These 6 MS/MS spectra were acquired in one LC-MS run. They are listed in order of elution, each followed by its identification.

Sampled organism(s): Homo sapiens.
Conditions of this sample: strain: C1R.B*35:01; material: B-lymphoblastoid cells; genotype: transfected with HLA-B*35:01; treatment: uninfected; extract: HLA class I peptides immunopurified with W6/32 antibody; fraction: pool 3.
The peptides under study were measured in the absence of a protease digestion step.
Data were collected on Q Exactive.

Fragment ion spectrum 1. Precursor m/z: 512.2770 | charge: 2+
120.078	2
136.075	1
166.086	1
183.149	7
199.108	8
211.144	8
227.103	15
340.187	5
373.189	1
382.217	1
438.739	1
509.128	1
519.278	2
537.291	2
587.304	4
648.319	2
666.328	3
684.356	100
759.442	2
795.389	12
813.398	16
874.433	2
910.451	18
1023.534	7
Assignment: LPEPGARHF [99%]
Intensity explained: 92% | Backbone bonds with an ion: 5 of 8 | Measured neutral mass: 1022.539 Da
Annotated peaks:
684.356 y6
910.451 y8
813.398 y7
227.103 internal PE
795.389 y7-H2O
199.108 internal PE-CO
211.144 b2
183.149 a2
1023.534 parent
340.187 b3
587.304 y5
519.278 internal PGARH
166.086 y1
382.217 internal PGAR

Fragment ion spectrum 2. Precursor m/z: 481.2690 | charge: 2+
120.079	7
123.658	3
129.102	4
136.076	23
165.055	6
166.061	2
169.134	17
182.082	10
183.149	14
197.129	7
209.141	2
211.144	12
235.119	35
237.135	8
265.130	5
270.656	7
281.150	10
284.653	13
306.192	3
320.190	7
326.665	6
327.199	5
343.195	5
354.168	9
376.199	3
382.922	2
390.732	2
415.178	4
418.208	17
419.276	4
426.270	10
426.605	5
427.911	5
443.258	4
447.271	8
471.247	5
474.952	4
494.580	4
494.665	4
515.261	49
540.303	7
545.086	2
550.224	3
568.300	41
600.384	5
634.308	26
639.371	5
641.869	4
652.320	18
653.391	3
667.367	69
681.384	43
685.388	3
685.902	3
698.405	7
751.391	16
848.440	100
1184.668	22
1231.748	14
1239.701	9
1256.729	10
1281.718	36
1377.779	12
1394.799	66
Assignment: IPVHPHVY [99%]
Intensity explained: 52% | Backbone bonds with an ion: 7 of 7 | Measured neutral mass: 960.523 Da
Annotated peaks:
848.440 y7
667.367 internal PVHPHV
515.261 y4
681.384 b6
568.300 internal PVHPH
136.076 imm(Y)
652.320 y5
418.208 y3
751.391 y6
183.149 a2
211.144 b2
281.150 y2
182.082 y1
447.271 b4
326.665 y5++
471.247 internal VHPH
419.276 a4
653.391 a6
376.199 y6++
390.732 b7++

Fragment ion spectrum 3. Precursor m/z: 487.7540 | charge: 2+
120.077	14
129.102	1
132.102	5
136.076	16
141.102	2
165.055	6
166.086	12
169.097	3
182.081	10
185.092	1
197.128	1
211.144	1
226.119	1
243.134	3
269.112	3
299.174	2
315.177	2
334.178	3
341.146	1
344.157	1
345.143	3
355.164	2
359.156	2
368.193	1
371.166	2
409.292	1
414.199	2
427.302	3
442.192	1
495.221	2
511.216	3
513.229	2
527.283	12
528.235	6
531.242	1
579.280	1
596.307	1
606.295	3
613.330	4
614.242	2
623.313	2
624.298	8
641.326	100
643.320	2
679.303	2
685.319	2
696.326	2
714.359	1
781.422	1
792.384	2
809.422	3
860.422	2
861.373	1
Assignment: IPSTQNPAF [98%]
Intensity explained: 57% | Backbone bonds with an ion: 4 of 8 | Measured neutral mass: 973.493 Da
Annotated peaks:
641.326 b6
166.086 y1
527.283 b5
624.298 b6-NH3
613.330 a6
334.178 y3
809.422 b8
169.097 internal PA
623.313 b6-H2O
792.384 b8-NH3
414.199 internal PSTQ
141.102 internal PA-CO
781.422 a8
211.144 b2
344.157 internal TQN
185.092 internal PS

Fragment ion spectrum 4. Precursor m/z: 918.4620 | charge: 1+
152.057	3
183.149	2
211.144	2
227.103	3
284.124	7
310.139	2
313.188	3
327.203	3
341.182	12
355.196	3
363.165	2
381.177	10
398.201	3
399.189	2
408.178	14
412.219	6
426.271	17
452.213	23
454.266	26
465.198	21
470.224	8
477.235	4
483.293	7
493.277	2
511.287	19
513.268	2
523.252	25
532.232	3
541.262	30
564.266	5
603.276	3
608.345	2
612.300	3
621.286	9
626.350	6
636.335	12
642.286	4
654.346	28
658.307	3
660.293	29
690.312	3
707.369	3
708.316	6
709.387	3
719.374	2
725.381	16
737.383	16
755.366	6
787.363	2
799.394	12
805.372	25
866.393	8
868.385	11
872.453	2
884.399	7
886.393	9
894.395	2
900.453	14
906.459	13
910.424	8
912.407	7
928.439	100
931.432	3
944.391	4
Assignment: LPSGVGPEY [99%]
Intensity explained: 35% | Backbone bonds with an ion: 8 of 8 | Measured neutral mass: 917.455 Da
Annotated peaks:
454.266 b5
805.372 y8
465.198 y4
511.287 b6
426.271 a5
737.383 b8
900.453 parent-H2O
408.178 y3
341.182 internal PSGV
621.286 y6
483.293 a6
284.124 internal GPE
708.316 y7
564.266 y5
690.312 y7-H2O
709.387 a8
327.203 a4
355.196 b4
398.201 internal PSGVG
603.276 y6-H2O
183.149 a2
493.277 b6-H2O
719.374 b8-H2O
211.144 b2
608.345 b7
787.363 y8-H2O

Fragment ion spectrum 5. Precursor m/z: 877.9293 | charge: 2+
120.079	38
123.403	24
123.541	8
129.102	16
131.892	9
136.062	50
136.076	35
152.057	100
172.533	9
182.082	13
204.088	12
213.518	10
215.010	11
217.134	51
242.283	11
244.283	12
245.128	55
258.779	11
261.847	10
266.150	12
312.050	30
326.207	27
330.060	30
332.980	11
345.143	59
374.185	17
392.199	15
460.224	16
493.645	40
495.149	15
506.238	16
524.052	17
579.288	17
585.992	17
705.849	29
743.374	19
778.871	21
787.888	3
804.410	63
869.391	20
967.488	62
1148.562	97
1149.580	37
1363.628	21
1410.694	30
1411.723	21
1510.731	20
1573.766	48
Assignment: FPFNTPKTKEGYYY [90%]
Intensity explained: 43% | Backbone bonds with an ion: 6 of 13 | Measured neutral mass: 1753.844 Da
Annotated peaks:
1148.562 y9
345.143 y2
245.128 b2
217.134 a2
1573.766 b13
120.079 imm(F)
136.076 imm(Y)
1410.694 b12
705.849 b12++
1363.628 y11
778.871 b13-NH3++
1510.731 y12
374.185 b3-H2O
506.238 b4
392.199 b3
182.082 y1

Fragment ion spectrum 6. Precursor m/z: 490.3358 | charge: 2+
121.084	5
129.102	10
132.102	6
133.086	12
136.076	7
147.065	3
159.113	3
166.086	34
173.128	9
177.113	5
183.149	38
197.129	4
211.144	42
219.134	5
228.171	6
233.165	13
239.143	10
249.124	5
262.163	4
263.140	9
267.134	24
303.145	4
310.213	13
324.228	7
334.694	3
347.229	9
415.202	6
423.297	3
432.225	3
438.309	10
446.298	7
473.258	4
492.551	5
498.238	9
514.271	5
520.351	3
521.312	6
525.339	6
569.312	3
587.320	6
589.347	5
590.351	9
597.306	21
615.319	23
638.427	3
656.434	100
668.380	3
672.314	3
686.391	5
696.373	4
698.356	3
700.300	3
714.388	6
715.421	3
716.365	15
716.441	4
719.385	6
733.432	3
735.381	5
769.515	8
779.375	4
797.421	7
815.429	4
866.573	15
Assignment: IPLPLVKSL [99%]
Intensity explained: 44% | Backbone bonds with an ion: 7 of 8 | Measured neutral mass: 978.657 Da
Annotated peaks:
656.434 y6
211.144 b2
183.149 a2
866.573 y8
310.213 internal PLV
438.309 internal PLVK
347.229 y3
769.515 y7
324.228 b3
446.298 y4
132.102 y1
525.339 internal PLVKS
219.134 y2
423.297 internal LPLV
638.427 y6-H2O
520.351 internal PLPLV